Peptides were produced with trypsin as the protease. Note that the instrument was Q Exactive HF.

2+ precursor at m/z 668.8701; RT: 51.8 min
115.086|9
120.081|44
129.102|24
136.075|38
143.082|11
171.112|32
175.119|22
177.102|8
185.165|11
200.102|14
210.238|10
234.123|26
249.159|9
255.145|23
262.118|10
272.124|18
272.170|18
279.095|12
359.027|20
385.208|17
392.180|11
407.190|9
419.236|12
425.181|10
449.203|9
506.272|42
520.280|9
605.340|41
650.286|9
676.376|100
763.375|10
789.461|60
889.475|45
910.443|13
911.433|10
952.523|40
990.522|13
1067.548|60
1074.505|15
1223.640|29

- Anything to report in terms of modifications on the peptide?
  No, none.

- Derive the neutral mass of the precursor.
  The m/z less the proton mass (1.00728), all multiplied by 2, is 1335.726 Da.

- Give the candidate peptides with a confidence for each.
  IGVDYLAVSFPR
Certainty: probable

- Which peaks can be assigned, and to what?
  120.081	imm(F)
136.075	imm(Y)
171.112	b2+
175.119	y1+
255.145	y2-NH3+
272.124	internal-GVD
272.170	y2+
279.095	internal-DY
385.208	b4+
392.180	internal-DYL
419.236	y3+
506.272	y4+
605.340	y5+
676.376	y6+
789.461	y7+
952.523	y8+
1067.548	y9+
1223.640	y11+

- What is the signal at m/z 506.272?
  mz=506.272; ion=y4+; description=the last 4 residues (SFPR), charge 1+

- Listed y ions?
  y1, y2, y3, y4, y5, y6, y7, y8, y9 and y11.

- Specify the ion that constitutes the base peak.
  The ion observed at m/z 676.376 is y6+. It represents the last 6 residues (AVSFPR), charge 1+.